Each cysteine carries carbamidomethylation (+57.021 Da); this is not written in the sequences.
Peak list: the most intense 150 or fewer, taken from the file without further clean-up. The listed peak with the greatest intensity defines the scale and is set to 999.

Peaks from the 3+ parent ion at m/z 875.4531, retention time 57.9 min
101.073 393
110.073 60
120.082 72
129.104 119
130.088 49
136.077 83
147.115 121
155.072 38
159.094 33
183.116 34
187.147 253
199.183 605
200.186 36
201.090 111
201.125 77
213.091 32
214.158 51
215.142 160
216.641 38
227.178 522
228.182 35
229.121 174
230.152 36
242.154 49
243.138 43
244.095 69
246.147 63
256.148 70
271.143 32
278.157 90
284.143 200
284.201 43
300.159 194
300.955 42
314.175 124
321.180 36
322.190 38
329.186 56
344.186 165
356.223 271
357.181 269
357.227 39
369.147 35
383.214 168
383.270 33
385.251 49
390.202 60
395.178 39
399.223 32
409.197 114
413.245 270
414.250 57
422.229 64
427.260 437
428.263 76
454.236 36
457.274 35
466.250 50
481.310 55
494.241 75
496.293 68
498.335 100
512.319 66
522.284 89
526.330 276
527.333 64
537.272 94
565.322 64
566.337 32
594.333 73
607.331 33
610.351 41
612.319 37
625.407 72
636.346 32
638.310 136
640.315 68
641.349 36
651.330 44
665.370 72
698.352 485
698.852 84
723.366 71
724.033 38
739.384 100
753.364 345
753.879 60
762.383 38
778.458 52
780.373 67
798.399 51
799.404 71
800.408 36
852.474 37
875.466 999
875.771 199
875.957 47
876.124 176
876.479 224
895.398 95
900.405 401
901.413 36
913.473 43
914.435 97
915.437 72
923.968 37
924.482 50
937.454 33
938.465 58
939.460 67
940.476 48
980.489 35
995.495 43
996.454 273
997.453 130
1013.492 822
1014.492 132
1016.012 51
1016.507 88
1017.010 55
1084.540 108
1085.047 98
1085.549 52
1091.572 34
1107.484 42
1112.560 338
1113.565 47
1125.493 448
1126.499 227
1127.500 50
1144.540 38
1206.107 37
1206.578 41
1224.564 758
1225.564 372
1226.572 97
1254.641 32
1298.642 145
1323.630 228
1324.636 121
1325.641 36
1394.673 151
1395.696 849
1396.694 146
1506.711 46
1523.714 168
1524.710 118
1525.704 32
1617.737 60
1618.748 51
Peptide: TIELHALTKPDFNMVDYVFNEK
Confidence: 0.50
Other possibilities: TIEIHALTKPDFNMVDYVFNEK 0.50
Neutral mass: 2623.337 Da
Peak labels, taking the likeliest candidate:
mz,ion
110.07,H immonium
120.08,F immonium
129.10,y1-H2O+
130.09,y1-NH3+
136.08,Y immonium
147.12,y1+
187.15,a2+
215.14,b2+
322.19,internal LHA
344.19,b3+
390.20,y3+
457.27,b4+
537.27,y4+
566.34,a5+
594.33,b5+
610.35,b11++
636.35,y5+
665.37,b6+
778.46,b7+
799.40,y6+
800.41,y6+ M+1
913.47,b16++
914.44,y7+
915.44,y7+ M+1
980.49,y16++
995.50,y8-H2O+
1013.49,y8+
1014.49,y8+ M+1
1016.01,y17++
1016.51,y17++ M+1
1017.01,y17++ M+2
1084.54,y18++
1085.05,y18++ M+1
1085.55,y18++ M+2
1144.54,y9+
1617.74,y13+
1618.75,y13+ M+1
Another precursor seems to contribute: LIEAVVETDEELMMK, 2+, precursor 875.45. Ions: b2+ 227.18, y2+ 278.16, b3+ 356.22, y3+ 409.20, b4+ 427.26, y4+ 522.28, b5+ 526.33, y5+ 651.33, y6+ 780.37, y7+ 895.40, y8+ 996.45, y9+ 1125.49, y10+ 1224.56, y11+ 1323.63, y12+ 1394.67, y13+ 1523.71

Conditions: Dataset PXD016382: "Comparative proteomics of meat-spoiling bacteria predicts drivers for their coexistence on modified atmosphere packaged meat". Conditions of this sample: material: bacterial cells; medium: meat simulation medium; time: exponential growth phase. Proteins were subjected to digestion with trypsin. How were the spectra acquired? On Q Exactive HF-X, using HCD.